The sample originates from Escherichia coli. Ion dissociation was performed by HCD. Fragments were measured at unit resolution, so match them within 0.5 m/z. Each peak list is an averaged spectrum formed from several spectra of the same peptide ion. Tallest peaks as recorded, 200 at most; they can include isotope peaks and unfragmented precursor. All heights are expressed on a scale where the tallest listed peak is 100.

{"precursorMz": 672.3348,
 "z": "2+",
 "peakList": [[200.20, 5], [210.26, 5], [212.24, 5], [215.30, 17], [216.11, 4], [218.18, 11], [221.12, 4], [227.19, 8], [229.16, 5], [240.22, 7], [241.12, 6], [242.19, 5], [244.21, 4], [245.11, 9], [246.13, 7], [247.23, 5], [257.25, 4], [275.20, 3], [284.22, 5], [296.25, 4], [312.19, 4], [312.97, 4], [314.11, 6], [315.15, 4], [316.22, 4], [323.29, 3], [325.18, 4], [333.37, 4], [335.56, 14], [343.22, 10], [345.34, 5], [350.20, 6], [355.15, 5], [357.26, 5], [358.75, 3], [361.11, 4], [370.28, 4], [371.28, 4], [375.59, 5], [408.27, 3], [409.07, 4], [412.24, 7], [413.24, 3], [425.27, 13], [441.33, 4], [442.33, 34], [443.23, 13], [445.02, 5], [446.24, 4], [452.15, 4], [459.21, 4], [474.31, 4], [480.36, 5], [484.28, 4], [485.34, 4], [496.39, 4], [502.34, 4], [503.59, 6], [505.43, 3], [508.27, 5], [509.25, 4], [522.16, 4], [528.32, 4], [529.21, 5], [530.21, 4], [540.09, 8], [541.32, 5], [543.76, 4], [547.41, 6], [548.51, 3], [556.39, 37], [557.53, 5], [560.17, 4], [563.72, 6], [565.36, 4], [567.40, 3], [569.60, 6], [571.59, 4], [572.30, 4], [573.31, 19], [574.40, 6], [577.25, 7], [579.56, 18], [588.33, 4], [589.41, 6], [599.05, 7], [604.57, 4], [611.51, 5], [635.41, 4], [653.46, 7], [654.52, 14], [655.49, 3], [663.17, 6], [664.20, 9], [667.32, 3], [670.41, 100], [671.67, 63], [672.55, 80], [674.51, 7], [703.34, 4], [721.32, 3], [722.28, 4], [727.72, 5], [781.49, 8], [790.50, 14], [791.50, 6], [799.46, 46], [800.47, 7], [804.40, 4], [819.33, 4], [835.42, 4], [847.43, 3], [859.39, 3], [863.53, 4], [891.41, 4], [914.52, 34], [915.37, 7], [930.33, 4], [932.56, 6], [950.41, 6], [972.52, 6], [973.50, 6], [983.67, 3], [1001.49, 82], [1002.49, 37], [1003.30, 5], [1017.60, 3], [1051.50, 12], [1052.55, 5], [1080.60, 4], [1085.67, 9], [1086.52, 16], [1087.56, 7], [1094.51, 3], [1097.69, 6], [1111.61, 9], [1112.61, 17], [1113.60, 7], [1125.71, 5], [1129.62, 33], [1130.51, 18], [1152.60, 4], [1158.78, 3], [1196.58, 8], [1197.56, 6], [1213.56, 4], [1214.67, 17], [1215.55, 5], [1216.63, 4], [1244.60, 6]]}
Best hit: TLQSDEPMPVAR, 99%
Molecular formula: C56H94N16O20S | Calculated monoisotopic mass: 1342.6551 Da | Share of listed intensity explained: 36% | Cleavages seen: 7 of 11 | Protein: Type I restriction enzyme EcoKI endonuclease subunit (hsdR, P08956) | Position in protein: 556-567 | Taxon: Escherichia coli
Identified fragments: 215.30 [b2] | 229.16 [y2-NH3] | 325.18 [b3-H2O] | 343.22 [b3] | 345.34 [y3] | 412.24 [b4-H2O] | 425.27 [y4-NH3] | 442.33 [y4] | 443.23 [y4 13C] | 528.32 [b5-NH3] | 556.39 [y10-H2O++ or y5-NH3] | 573.31 [y5] | 574.40 [y5 13C] | 653.46 [y6-NH3] | 781.49 [y7-H2O] | 799.46 [y7] | 800.47 [y7 13C] | 914.52 [y8] | 915.37 [y8 13C] | 1001.49 [y9] | 1002.49 [y9 13C] | 1080.60 [b10-H2O] | 1111.61 [y10-H2O] | 1112.61 [y10-NH3] | 1113.60 [y10-NH3 13C] | 1129.62 [y10] | 1130.51 [y10 13C] | 1152.60 [b11-NH3]